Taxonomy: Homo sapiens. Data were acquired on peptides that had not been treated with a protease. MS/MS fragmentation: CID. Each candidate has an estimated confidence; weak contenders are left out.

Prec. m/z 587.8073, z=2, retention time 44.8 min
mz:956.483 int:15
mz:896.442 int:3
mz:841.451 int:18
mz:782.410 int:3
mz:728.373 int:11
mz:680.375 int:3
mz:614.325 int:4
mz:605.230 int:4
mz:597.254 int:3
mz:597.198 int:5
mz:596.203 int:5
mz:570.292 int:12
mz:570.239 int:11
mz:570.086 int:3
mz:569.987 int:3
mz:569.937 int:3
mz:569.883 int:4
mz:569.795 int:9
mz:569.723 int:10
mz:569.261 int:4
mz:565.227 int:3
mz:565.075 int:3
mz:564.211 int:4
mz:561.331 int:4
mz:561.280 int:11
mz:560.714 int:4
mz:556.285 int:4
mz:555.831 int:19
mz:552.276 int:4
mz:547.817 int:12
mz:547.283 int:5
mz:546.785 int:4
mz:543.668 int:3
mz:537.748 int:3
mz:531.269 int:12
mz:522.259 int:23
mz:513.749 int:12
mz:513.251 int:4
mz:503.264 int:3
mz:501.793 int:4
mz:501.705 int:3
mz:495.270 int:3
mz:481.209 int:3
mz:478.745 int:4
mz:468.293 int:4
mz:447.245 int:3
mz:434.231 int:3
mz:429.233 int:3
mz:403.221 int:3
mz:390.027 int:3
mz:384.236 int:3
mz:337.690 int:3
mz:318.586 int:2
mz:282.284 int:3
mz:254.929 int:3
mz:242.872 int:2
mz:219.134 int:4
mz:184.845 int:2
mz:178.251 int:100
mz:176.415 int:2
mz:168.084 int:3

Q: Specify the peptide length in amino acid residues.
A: 10 amino acid residues.

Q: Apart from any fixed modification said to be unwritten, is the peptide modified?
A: Negative.

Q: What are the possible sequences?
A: {"NLRETNLDSL": "very high, 99%"}

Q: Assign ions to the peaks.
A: 219.134: y2; 447.245: y4; 561.280: y5; 384.236: b3; 614.325: b5; 728.373: b6; 841.451: b7; 956.483: b8; 478.745: b8^2+; 522.259: b9^2+; 429.233: y4-H2O; 495.270: b4-H2O; 513.251: b9-H2O^2+; 513.749: b9-NH3^2+